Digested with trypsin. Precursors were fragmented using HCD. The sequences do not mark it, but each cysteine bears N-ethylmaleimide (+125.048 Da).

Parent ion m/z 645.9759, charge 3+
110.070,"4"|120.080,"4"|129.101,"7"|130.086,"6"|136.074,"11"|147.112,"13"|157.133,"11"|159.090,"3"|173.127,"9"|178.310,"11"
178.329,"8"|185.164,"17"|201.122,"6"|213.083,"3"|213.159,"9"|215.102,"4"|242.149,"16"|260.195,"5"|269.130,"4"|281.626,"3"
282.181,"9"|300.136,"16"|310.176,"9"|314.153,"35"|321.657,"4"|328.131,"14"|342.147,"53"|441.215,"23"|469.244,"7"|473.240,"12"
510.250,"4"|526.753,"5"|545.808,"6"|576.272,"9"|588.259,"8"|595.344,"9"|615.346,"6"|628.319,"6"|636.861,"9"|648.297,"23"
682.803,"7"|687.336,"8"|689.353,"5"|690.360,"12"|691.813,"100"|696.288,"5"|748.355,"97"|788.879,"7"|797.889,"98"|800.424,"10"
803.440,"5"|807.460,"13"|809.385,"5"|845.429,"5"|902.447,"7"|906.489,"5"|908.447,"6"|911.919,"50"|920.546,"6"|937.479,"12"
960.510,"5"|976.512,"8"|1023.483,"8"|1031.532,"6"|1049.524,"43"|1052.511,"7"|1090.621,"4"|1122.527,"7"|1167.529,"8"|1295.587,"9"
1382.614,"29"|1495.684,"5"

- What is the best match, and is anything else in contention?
  ICVLSGADDHLVDYYK
How sure: 99%

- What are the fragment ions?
  y1 147.112; y2 310.176; y3 473.240; y4 588.259; y5 687.336; y6 800.424; y7 937.479; y7++ 469.244; y8 1052.511; y8++ 526.753; y9 1167.529; y11 1295.587; y11++ 648.297; y12 1382.614; y12++ 691.813; y13 1495.684; y13++ 748.355; y14++ 797.889; y15++ 911.919; b2 342.147; b3 441.215; y1-H2O 129.101; y1-NH3 130.086; y12-H2O++ 682.803; y14-H2O++ 788.879; a2 314.153; int. LS-CO 173.127; int. VL-CO 185.164; int. LS 201.122; int. VL 213.159; int. VD 215.102; int. CV-CO 300.136; int. CV 328.131; Imm-H 110.070; Imm-Y 136.074

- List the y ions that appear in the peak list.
  y1, y2, y3, y4, y5, y6, y7, y8, y9, y11, y12, y13, y14 and y15.